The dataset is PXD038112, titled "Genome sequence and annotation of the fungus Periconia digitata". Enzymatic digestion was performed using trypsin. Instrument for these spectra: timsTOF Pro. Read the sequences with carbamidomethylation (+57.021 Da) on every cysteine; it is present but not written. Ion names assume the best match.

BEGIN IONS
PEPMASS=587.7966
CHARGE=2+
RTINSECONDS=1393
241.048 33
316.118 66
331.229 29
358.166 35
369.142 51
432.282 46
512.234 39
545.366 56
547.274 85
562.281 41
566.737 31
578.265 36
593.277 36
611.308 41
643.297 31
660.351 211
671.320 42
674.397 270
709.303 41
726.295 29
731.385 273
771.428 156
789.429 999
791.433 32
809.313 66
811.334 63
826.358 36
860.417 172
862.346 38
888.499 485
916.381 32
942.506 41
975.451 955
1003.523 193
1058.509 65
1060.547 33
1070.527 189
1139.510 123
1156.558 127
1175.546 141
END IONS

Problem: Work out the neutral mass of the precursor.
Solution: 1173.579 Da. Working: subtract the proton mass 1.00728 from the m/z, then multiply by 2.

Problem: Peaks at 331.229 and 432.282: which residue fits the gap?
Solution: Gap of 101.053 observed, consistent with residue mass 101.048 for threonine (T).

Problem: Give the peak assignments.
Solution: 331.229 is y3 +AIK, 432.282 is y4 +T, 545.366 is y5 +L, 674.397 is y6 +E, 789.429 is y7 +D, 888.499 is y8 +V, 1003.523 is y9 +D, 1060.547 is y10 +G, 771.428 is y7-H2O, 369.142 is b4-NH3, 726.295 is b7-NH3, 826.358 is b8-H2O

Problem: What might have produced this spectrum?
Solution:
#1 NGDVDELTAIK, probability 0.99

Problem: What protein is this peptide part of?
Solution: Non-heme halogenase (PDIGIT_LOCUS13718, A0A9W4UPH7), residues 354 to 364.

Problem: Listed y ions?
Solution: y3, y4, y5, y6, y7, y8, y9 and y10.

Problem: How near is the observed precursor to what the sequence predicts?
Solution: A theoretical m/z of 587.8011 puts the error at -7.7 ppm.

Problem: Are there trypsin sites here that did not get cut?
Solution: Zero missed sites.